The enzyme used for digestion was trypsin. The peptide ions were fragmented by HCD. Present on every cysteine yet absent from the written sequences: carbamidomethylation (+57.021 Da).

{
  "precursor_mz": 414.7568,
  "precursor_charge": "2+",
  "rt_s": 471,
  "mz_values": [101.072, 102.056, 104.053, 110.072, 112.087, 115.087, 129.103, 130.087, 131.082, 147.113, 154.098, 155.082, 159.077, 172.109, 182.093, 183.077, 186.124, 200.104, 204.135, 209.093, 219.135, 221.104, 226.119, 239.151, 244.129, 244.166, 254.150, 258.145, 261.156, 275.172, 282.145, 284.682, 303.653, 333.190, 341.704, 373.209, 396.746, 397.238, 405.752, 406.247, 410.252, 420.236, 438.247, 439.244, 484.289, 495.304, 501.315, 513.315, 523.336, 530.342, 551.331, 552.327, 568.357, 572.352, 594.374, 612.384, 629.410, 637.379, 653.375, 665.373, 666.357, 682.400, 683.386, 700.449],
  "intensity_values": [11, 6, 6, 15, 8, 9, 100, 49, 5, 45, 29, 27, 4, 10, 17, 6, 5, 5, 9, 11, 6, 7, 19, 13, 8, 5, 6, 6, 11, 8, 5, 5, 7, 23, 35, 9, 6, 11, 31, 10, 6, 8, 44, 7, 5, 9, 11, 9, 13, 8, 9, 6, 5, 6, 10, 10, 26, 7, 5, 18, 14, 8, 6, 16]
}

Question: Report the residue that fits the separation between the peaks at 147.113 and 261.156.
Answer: Delta = 114.043; match: asparagine (N) (residue mass 114.043).

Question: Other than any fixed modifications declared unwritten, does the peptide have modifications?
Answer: The answer is no.

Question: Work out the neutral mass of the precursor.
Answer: Take the m/z, subtract 1.00728, multiply what remains by 2, and you get 827.499 Da.

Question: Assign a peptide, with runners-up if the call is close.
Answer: QAVRINK
Match probability: 99%

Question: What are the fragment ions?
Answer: 147.113 -> y1 | 261.156 -> y2 | 530.342 -> y4 | 629.410 -> y5 | 700.449 -> y6 | 200.104 -> b2 | 568.357 -> b5 | 284.682 -> b5++ | 682.400 -> b6 | 341.704 -> b6++ | 129.103 -> y1-H2O | 130.087 -> y1-NH3 | 244.129 -> y2-NH3 | 513.315 -> y4-NH3 | 612.384 -> y5-NH3 | 182.093 -> b2-H2O | 183.077 -> b2-NH3 | 282.145 -> b3-NH3 | 438.247 -> b4-NH3 | 219.135 -> b4-H2O++ | 551.331 -> b5-NH3 | 665.373 -> b6-NH3 | 333.190 -> b6-NH3++ | 101.072 -> a1 | 172.109 -> a2 | 405.752 -> precursor-H2O++ | 406.247 -> precursor-NH3++ | 112.087 -> imm. R-NH3